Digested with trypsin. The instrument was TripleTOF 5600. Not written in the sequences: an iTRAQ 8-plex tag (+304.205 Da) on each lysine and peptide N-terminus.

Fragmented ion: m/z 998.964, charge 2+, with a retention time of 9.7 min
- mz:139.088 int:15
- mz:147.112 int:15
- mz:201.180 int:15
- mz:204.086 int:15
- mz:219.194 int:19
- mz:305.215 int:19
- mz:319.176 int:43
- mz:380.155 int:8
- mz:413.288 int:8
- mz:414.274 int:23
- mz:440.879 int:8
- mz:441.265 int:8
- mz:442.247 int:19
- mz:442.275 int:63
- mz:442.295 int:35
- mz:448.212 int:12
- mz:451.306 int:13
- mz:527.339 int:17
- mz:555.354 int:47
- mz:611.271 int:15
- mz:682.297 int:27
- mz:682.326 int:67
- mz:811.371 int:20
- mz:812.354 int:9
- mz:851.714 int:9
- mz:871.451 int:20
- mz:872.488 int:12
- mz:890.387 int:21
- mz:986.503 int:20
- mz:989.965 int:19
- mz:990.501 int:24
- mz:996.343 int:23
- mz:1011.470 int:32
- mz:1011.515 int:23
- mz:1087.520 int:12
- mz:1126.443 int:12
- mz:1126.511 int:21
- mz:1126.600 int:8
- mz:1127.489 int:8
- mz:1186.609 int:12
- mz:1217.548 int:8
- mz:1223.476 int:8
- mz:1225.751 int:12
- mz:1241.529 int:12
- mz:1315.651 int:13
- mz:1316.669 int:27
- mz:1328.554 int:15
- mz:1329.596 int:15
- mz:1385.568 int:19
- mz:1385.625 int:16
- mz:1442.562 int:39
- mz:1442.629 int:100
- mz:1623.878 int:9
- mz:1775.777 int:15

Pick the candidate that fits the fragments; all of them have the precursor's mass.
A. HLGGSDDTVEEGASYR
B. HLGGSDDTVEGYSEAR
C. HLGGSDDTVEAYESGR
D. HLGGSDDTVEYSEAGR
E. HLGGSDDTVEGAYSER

Best fit: C
The b and y ion matches total 15 for A, 15 for B, 18 for C, 15 for D and 15 for E.

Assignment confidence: near certain, 99%
Interpreted peaks:
- intact tag, 305.22
- y3, 319.18
- a1, 414.27
- b1, 442.28
- y4, 448.21
- b2, 555.35
- y5, 611.27
- y6, 682.33
- y7, 811.37
- b6, 871.45
- b7, 986.50
- precursor-H2O++, 989.97
- y9, 1011.47
- b8, 1087.52
- y10, 1126.51
- b9, 1186.61
- y11, 1241.53
- b10, 1315.65
- y12, 1328.55
- y13, 1385.57
- y14, 1442.63